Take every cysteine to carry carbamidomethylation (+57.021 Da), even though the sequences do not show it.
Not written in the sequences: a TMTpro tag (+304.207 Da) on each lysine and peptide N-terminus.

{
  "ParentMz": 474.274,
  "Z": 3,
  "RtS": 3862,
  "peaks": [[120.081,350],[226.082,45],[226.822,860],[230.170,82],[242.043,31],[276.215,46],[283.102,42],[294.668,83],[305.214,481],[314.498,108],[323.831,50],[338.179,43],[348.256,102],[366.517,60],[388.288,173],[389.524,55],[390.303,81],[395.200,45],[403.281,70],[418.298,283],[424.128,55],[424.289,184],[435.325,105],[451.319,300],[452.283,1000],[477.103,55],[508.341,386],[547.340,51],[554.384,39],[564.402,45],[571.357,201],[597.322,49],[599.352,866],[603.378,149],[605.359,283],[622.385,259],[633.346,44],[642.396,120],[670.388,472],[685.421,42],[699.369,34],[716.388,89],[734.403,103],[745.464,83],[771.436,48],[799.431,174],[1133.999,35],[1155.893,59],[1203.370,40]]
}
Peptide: FFAENGK
Assignment confidence: 99%
Modified residues: only the fixed ones; Calculated mass: 1419.8007 Da; Explained intensity: 62%; Precursor neutral mass: 1419.800 Da; Residues whose order the peaks leave open: none
Peak labels: Imm-F at 120.081, tag ion at 305.214, a1 at 424.289, y1 at 451.319, b1 at 452.283, y2 at 508.341, a2 at 571.357, b2 at 599.352, y3-NH3 at 605.359, y3 at 622.385, a3 at 642.396, b3 at 670.388, y4-NH3 at 734.403, a4 at 771.436, b4 at 799.431

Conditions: The sample was digested using trypsin. The data come from Orbitrap Fusion Lumos.